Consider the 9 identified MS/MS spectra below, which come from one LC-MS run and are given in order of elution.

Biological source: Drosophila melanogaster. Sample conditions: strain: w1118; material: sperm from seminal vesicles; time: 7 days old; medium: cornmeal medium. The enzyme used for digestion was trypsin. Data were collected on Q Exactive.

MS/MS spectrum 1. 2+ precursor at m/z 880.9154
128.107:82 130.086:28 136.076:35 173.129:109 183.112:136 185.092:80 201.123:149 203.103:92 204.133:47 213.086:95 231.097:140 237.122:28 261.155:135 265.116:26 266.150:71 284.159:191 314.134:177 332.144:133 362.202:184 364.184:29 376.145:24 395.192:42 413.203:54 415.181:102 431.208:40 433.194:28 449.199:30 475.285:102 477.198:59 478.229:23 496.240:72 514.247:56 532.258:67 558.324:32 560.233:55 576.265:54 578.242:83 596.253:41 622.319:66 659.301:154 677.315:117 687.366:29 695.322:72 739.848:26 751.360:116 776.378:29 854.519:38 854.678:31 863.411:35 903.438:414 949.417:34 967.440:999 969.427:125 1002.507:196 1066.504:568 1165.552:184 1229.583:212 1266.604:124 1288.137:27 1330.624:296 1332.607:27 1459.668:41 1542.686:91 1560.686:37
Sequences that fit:
#1 VTTETYVSEEM(ox)LTGGK - 0.99
Chemical formula: C74H121N17O30S; Intensity explained: 79%
Annotation:
ion	m/z
y9	967.440
y10	1066.504
y9-CH4SO	903.438
y12	1330.624
y11	1229.583
y10-CH4SO	1002.507
b3-H2O	284.159
y4	362.202
int(TTE-H2O)	314.134
b2	201.123
int(TE)	231.097
b2-H2O	183.112
y3	261.155
int(TTE)	332.144
b6-H2O	677.315
y7	751.360
a2	173.129
y5	475.285
int(TE-H2O)	213.086
int(TT)	203.103
y14-H2O	1542.686
int(TT-H2O)	185.092
b6	695.322
b5	532.258
y6	622.319
b5-H2O	514.247
b4-H2O	413.203
y2	204.133
y13	1459.668
b4	431.208
y14	1560.686
immonium Y	136.076
b8-H2O	863.411
y9-H2O	949.417
y6-CH4SO	558.324
b7-H2O	776.378
y7-CH4SO	687.366
int(TYV)	364.184
int(TY-CO)	237.122
int(TTET)	433.194
y1-NH3	130.086
int(TY)	265.116

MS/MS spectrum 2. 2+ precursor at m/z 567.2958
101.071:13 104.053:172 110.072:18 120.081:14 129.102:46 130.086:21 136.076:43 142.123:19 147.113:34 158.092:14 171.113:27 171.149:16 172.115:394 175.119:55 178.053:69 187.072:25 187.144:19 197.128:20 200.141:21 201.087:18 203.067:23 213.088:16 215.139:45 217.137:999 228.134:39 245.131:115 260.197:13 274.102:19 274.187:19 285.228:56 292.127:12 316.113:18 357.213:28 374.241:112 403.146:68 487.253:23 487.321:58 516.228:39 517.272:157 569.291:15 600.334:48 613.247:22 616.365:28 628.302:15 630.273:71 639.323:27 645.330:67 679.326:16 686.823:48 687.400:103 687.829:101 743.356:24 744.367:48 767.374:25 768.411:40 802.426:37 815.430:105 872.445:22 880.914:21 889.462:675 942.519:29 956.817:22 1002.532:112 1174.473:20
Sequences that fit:
#1 MISDAELNIK - 0.99
Chemical formula: C48H84N12O17S; Intensity explained: 60%; Species: Drosophila melanogaster
Annotation:
ion	m/z
a2	217.137
y8	889.462
immonium M	104.053
b2	245.131
y3	374.241
y9	1002.532
y6	687.400
int(SDAE)	403.146
y4	487.321
y1-H2O	129.102
int(LN)	228.134
y7	802.426
y1	147.113
y5	616.365
y3-NH3	357.213
int(DA)	187.072
int(SD)	203.067
y8-NH3	872.445
int(LN-CO)	200.141
y1-NH3	130.086
int(SDA)	274.102
int(AE)	201.087
int(DAE)	316.113
y2	260.197

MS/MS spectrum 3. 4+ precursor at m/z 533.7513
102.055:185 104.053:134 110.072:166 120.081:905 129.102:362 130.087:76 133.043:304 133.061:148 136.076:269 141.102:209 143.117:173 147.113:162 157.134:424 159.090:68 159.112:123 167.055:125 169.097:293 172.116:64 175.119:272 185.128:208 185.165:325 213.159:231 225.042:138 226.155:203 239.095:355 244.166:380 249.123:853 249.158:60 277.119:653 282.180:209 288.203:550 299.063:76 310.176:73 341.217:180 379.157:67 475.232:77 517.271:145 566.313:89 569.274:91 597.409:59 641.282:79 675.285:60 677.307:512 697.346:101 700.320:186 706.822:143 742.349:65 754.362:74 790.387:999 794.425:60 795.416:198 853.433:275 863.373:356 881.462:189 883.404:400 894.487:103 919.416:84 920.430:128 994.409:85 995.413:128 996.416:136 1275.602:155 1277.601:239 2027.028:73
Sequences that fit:
#1 APKPSSEC(cam)PALMYMQHER - 0.90
Chemical formula: C90H142N26O28S3; Intensity explained: 20%; Species: Drosophila melanogaster
Annotation:
ion	m/z
y6	863.373
immonium C(cam)	133.043
b2	169.097
y1	175.119
immonium Y	136.076
a2	141.102
y5	700.320
immonium E	102.055
immonium H	110.072
y10	1275.602
immonium M	104.053
b7	697.346
y4	569.274
y7	994.409

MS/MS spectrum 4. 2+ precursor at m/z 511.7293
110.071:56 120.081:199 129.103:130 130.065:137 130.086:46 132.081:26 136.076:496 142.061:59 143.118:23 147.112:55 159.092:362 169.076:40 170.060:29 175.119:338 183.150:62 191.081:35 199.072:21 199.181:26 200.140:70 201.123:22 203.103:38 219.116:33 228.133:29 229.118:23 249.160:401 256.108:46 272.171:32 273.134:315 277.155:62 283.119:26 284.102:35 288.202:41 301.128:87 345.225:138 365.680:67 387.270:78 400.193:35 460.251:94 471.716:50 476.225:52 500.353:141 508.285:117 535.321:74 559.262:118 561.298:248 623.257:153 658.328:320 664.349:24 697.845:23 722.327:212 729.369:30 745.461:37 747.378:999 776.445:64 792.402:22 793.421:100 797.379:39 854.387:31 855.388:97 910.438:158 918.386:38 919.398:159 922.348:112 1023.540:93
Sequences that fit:
#1 NWVM(ox)WDR - 0.95
Chemical formula: C46H63N13O12S; Intensity explained: 28%
Annotation:
ion	m/z
immonium W	159.092
y1	175.119
y5-CH4SO	658.328
a2	273.134
y5	722.327
y4	623.257
y4-CH4SO	559.262
b2	301.128
y3	476.225
b2-NH3	284.102
b3	400.193
b2-H2O	283.119

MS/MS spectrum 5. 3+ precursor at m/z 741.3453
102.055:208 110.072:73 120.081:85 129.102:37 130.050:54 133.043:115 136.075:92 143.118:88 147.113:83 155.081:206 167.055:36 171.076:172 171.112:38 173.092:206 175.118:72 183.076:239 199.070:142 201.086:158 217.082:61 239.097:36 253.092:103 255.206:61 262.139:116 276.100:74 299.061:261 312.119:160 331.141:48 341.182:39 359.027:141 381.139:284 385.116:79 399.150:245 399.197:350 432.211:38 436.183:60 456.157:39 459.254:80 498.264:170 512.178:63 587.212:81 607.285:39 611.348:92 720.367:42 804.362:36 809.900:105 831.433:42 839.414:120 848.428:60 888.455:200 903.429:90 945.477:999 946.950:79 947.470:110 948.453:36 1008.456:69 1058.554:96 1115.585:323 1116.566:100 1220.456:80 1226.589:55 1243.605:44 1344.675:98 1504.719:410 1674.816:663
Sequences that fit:
#1 EAESMGLC(cam)TQGLGGGYLVHDK - 0.99
Chemical formula: C93H148N26O33S2; Intensity explained: 69%
Annotation:
ion	m/z
y9	945.477
y16	1674.816
y14	1504.719
y3	399.197
y11	1115.585
b4-H2O	399.150
b2-H2O	183.076
a1	102.055
a2	173.092
y8	888.455
y4	498.264
b3-H2O	312.119
b2	201.086
int(ES-H2O)	199.070
y2	262.139
immonium C(cam)	133.043
int(HD)	253.092
y13	1344.675
y10	1058.554
y5	611.348
immonium Y	136.075
y17++	903.429
int(GL-CO)	143.118
y1	147.113
b6-H2O	587.212
y18++	946.950
int(SMG)	276.100
immonium H	110.072
int(ES)	217.082
int(GLC(cam))	331.141
y7	831.433
int(GL)	171.112
y1-H2O	129.102

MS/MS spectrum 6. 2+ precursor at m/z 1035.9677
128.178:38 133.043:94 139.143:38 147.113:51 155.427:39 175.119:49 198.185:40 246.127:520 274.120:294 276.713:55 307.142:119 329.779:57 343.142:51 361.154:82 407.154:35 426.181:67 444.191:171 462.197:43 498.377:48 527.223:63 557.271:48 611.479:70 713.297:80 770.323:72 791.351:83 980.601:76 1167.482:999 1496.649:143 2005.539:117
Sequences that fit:
#1 C(cam)LSTITDLPGDQGWGYC(cam)K - 0.99
Chemical formula: C89H135N23O30S2; Intensity explained: 80%; Species: Drosophila melanogaster
Annotation:
ion	m/z
y10	1167.482
a2	246.127
b2	274.120
b4-H2O	444.191
y13	1496.649
y2	307.142
a1	133.043
b7	791.351
b3	361.154
y5	713.297
y6	770.323
y4	527.223
y1	147.113
b3-H2O	343.142
b5-H2O	557.271
b4	462.197

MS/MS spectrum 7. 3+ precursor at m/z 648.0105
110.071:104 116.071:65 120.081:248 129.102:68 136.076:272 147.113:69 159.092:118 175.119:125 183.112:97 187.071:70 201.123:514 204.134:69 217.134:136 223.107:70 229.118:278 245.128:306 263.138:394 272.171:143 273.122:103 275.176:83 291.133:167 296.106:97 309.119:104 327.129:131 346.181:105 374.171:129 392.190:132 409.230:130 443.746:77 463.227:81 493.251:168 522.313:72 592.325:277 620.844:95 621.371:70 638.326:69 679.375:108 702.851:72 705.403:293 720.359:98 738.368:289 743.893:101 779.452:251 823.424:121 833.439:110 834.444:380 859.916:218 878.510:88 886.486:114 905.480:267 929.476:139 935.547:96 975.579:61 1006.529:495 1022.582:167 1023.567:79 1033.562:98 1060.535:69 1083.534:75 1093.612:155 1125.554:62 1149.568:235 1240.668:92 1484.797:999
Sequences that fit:
#1 EGASLPFFASGVSAVIHPR - 0.99
Chemical formula: C89H136N24O25; Intensity explained: 32%; Species: Drosophila melanogaster
Annotation:
ion	m/z
y14	1484.797
y16-NH3++	834.444
y7	779.452
immonium F	120.081
y10	1022.582
y11	1093.612
y2	272.171
b4-H2O	327.129
y3	409.230
y1	175.119
immonium H	110.071
y9	935.547
y12++	620.844
y12	1240.668
y8	878.510
y4	522.313
b2	187.071

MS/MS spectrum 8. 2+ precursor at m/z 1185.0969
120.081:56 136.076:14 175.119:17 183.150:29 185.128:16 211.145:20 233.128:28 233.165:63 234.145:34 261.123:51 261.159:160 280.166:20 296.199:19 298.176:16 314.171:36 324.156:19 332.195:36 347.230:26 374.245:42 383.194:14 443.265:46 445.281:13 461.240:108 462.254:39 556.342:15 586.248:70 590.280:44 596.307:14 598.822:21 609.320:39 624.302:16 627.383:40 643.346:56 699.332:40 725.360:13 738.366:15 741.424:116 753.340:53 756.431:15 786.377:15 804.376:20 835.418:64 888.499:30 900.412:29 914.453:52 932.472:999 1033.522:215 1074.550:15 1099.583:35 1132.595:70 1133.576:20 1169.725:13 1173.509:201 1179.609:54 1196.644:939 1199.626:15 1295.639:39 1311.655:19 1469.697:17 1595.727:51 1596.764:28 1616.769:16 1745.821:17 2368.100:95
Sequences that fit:
#1 LFIAESIGDQYVTPPEFDISK - 0.99
Chemical formula: C110H165N23O35; Intensity explained: 52%; Species: Drosophila melanogaster
Annotation:
ion	m/z
y8	932.472
y9	1033.522
b2	261.159
int(FIAE)	461.240
y10	1132.595
int(PPEFD)	586.248
y7	835.418
a2	233.165
b6-H2O	643.346
immonium F	120.081
y8-H2O	914.453
b3	374.245
int(PPEFDI)	699.332
y11	1295.639
y4	462.254
y5	609.320
int(IAE)	314.171
int(FIA)	332.195
y2	234.145
y3	347.230
int(VTP-H2O)	280.166
int(PPE)	324.156
int(IA)	185.128
int(VTP)	298.176
y6	738.366
b7-H2O	756.431
b10	1074.550
immonium Y	136.076
b4	445.281

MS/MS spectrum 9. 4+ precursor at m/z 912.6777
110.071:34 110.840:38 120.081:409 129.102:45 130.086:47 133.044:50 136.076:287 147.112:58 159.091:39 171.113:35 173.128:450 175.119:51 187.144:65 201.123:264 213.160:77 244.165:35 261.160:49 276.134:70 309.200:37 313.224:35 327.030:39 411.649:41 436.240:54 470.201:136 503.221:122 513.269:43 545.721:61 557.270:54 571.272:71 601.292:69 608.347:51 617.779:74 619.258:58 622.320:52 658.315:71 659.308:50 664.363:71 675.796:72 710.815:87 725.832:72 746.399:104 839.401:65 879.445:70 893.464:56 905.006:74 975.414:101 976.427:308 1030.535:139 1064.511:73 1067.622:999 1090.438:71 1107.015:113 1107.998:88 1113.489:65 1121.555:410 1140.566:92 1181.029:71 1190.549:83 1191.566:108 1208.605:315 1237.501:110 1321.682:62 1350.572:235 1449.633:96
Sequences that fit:
#1 SLLDEAQDRYNDYIGAM(ox)NLVLFDDAMSHVC(cam)R - 0.90
Chemical formula: C155H239N43O53S3; Intensity explained: 40%; Species: Drosophila melanogaster
Annotation:
ion	m/z
a2	173.128
immonium F	120.081
y17++	976.427
immonium Y	136.076
b2	201.123
y11	1350.572
y10	1237.501
b10	1191.566
y8	975.414
y12	1449.633
b12++	710.815
y11++	675.796
y4	571.272
y9	1090.438
y5	658.315
y9++	545.721
y10++	619.258
y1	175.119
immonium C(cam)	133.044
immonium H	110.071